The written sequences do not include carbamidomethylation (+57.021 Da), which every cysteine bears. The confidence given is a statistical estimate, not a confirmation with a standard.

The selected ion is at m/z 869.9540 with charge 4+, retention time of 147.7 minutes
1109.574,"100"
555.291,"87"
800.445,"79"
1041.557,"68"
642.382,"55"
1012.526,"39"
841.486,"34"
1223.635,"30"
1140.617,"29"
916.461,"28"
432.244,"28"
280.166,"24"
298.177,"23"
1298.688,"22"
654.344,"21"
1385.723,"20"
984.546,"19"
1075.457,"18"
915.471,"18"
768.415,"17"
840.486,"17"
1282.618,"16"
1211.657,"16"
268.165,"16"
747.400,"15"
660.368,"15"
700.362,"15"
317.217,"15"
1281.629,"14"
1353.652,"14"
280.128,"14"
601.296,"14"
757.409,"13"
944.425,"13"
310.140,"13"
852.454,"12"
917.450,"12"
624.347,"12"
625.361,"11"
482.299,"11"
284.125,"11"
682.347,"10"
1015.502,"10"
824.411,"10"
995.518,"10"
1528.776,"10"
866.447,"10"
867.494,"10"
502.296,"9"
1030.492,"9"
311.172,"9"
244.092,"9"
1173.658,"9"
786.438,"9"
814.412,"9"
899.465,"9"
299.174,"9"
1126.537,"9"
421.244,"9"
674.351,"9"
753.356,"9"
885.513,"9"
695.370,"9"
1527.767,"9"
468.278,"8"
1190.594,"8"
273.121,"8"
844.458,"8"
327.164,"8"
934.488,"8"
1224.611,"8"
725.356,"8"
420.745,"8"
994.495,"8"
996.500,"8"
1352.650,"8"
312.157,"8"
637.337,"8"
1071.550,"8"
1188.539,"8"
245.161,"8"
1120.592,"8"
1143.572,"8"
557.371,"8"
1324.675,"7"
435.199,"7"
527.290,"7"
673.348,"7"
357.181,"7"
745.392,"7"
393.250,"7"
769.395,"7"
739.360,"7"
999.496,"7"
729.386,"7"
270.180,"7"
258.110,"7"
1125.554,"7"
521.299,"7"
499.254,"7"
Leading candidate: ISQGVTTVVVGNCGISAAPVTLAGDPPDPMNLLGR
Confidence: 90%
PTMs: only the fixed ones
Formula: C149H250N42O49S2
Calculated mass: 3475.7803 Da
Error: +1.9 ppm
Matched intensity: 35%
Species: Cupriavidus metallidurans
Neutral mass: 3475.787 Da
Residues the ladder does not order: I1-V8, V10-I15, S16-L22, P29-R35
Annotated peaks: 800.445 (y7), 915.471 (y8), 1012.526 (y9), 1109.574 (y10), 555.291 (y10 2+), 1224.611 (y11), 1281.629 (y12), 1352.650 (y13), 996.500 (y20 2+), 786.438 (b8), 885.513 (b9), 311.172 (b3-H2O), 312.157 (b3-NH3), 768.415 (b8-H2O), 769.395 (b8-NH3), 867.494 (b9-H2O), 244.092 (internal AGD), 268.165 (internal APV), 273.121 (internal SQG), 280.166 (internal PVT-H2O), 298.177 (internal PVT), 310.140 (internal DPP), 327.164 (internal SAAP), 482.299 (internal PVTLA)

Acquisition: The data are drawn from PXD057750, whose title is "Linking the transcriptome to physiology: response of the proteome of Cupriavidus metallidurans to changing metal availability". The analysed material came from Cupriavidus metallidurans CH34. enzyme=trypsin. The spectra come from Orbitrap Exploris 480, and fragmentation was by HCD.